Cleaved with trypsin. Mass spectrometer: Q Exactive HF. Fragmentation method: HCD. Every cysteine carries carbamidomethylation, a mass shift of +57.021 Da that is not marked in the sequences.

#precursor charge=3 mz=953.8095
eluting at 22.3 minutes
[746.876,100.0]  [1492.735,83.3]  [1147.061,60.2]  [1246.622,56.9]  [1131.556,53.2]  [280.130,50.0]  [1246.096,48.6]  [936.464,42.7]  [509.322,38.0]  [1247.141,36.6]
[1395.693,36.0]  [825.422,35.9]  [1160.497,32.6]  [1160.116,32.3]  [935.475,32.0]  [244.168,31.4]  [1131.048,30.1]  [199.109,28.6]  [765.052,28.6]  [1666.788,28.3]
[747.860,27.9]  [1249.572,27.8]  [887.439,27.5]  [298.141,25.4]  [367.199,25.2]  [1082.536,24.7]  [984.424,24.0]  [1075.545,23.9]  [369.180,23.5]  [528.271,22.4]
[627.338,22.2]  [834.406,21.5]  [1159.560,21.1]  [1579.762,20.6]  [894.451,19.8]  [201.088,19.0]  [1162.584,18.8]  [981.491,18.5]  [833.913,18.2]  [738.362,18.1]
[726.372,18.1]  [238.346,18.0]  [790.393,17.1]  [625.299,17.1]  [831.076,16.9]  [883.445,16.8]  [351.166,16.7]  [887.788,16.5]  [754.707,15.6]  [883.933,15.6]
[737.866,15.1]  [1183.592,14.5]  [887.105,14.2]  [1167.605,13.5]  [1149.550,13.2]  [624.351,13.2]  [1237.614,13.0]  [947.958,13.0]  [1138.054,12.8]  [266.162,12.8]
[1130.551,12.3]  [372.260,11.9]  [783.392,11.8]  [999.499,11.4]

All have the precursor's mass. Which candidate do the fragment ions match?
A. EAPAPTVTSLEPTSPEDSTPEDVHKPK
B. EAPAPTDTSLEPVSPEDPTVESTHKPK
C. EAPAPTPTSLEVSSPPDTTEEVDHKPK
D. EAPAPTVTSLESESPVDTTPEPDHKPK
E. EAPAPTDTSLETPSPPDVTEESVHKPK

C, i.e. EAPAPTPTSLEVSSPPDTTEEVDHKPK. b and y ions matched: 10 for A, 9 for B, 21 for C, 10 for D and 8 for E.

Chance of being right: 99%
Peak assignments: 244.168 [y2] | 372.260 [y3] | 509.322 [y4] | 624.351 [y5] | 981.491 [y8] | 1082.536 [y9] | 1183.592 [y10] | 1395.693 [y12] | 1492.735 [y13] | 746.876 [y13^2+] | 1579.762 [y14] | 790.393 [y14^2+] | 1666.788 [y15] | 833.913 [y15^2+] | 883.445 [y16^2+] | 947.958 [y17^2+] | 1147.061 [y21^2+] | 1246.096 [y23^2+] | 201.088 [b2] | 298.141 [b3] | 369.180 [b4] | 737.866 [y13-18^2+] | 738.362 [y13-17^2+] | 1138.054 [y21-18^2+] | 1237.614 [y23-17^2+] | 280.130 [b3-18] | 351.166 [b4-18] | 834.406 [b9-18] | 199.109 [internal-PT] | 266.162 [internal-HK] | 367.199 [internal-PAPT] | 528.271 [internal-PTSLE] | 627.338 [internal-PTSLEV]